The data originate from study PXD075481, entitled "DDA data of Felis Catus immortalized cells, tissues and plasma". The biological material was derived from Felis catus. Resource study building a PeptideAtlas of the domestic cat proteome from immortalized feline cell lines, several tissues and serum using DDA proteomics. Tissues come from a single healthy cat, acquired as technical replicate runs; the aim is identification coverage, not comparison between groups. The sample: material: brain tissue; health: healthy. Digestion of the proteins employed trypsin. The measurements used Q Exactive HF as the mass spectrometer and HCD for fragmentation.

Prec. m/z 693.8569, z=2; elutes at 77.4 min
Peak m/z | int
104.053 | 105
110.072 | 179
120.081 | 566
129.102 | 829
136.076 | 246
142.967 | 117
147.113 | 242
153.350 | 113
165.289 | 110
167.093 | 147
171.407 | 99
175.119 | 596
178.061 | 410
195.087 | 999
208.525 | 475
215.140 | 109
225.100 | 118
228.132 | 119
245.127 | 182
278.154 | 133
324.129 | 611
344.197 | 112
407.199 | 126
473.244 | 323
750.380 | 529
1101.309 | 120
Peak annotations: immonium M at 104.05, immonium H at 110.07, immonium F at 120.08, y1-H2O at 129.10, y1 at 147.11, a2 at 167.09, b2 at 195.09, internal PF at 245.13, y2 at 278.15, b3 at 324.13, internal PFV at 344.20, y3 at 407.20, y6 at 750.38
Suggested sequence: GHELSIPFVEMK
Certainty: very high
Other contenders: none found
Matched intensity: 62% | Bonds covered: 6 of 11 | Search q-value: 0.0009 | Order taken from the database: G1-H2, L4-I6, P7-V9